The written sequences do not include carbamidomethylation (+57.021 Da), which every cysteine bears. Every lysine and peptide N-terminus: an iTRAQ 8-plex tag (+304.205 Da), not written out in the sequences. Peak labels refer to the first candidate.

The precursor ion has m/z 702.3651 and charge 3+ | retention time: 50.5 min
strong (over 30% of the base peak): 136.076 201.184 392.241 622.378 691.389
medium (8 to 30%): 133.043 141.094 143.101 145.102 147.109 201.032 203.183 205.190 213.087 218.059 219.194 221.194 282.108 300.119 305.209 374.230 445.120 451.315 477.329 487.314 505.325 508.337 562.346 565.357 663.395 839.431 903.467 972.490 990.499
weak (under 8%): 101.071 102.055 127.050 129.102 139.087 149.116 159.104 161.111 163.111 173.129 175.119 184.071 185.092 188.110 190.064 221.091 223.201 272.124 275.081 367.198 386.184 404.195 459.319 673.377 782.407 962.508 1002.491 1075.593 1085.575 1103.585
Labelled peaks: 451.315 = y1 +K, 508.337 = y2 +G, 565.357 = y3 +G, 622.378 = y4 +G, 782.407 = y5 +C, 839.431 = y6 +G, 1002.491 = y7 +Y, 392.241 = b1 +S, 505.325 = b2 +I, 562.346 = b3 +G, 691.389 = b4 +E, 903.467 = b6 +PD, 990.499 = b7 +S, 1103.585 = b8 +L, 487.314 = b2-H2O, 673.377 = b4-H2O, 972.490 = b7-H2O, 1085.575 = b8-H2O, 477.329 = a2, 663.395 = a4, 962.508 = a7, 1075.593 = a8, 185.092 = int. PD-CO, 190.064 = int. GC-CO, 213.087 = int. PD, 218.059 = int. GC, 221.091 = int. YG, 275.081 = int. GCG, 282.108 = int. PDS-H2O, 300.119 = int. PDS, 102.055 = imm(E), 133.043 = imm(C(cam)), 136.076 = imm(Y), 305.209 = cleaved tag
Leading candidate: SIGEPDSLYGCGGGK (high, 99%)
Mods: only the fixed ones
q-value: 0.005
Source protein: Serine-protein kinase ATM (Atm, A0ABK0LQX5)
Location: 2052-2066
Order not fixed by the main ion series: P5-D6

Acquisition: Sample source (organism): Rattus rattus. Conditions of this sample: material: INS-1E insulinoma cells; strain: INS-1E. The peptides come from proteins digested with trypsin. Run on LTQ Orbitrap Velos, fragmented with HCD.